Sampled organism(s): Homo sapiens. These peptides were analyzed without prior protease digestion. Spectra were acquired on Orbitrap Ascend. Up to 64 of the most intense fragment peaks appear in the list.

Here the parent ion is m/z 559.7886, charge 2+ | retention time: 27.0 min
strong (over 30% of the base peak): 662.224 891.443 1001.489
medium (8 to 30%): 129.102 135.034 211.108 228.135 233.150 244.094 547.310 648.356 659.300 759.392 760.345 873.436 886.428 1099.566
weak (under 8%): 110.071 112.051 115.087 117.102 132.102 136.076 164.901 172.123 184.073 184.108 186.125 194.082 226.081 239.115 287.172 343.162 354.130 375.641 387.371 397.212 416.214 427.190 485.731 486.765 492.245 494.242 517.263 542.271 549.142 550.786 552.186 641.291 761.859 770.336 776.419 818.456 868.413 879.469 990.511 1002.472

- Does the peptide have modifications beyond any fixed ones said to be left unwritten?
  None to report.

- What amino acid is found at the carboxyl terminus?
  Leucine or isoleucine [L/I].

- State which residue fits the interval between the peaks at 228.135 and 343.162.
  Measured gap 115.027 versus residue mass 115.027: a match to aspartate (D).

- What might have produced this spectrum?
  - VQDQTGKETL | 99%

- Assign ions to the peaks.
  132.102 y1+, 233.150 y2+, 547.310 y5+, 648.356 y6+, 776.419 y7+, 891.443 y8+, 228.135 b2+, 343.162 b3+, 886.428 b8+, 494.242 b9++, 759.392 y7-NH3+, 873.436 y8-H2O+, 1001.489 y9-H2O+, 1002.472 y9-NH3+, 211.108 b2-NH3+, 868.413 b8-H2O+, 485.731 b9-NH3++, 550.786 prec-H2O++, 186.125 GK internal, 244.094 QD internal, 287.172 TGK internal, 416.214 TGKE internal

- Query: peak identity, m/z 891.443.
  You are looking at y8+ at m/z 891.443, which corresponds to the last 8 residues (DQTGKETL), charge 1+.

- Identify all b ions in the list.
  b2, b3, b8 and b9.

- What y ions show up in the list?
  y1, y2, y5, y6, y7 and y8.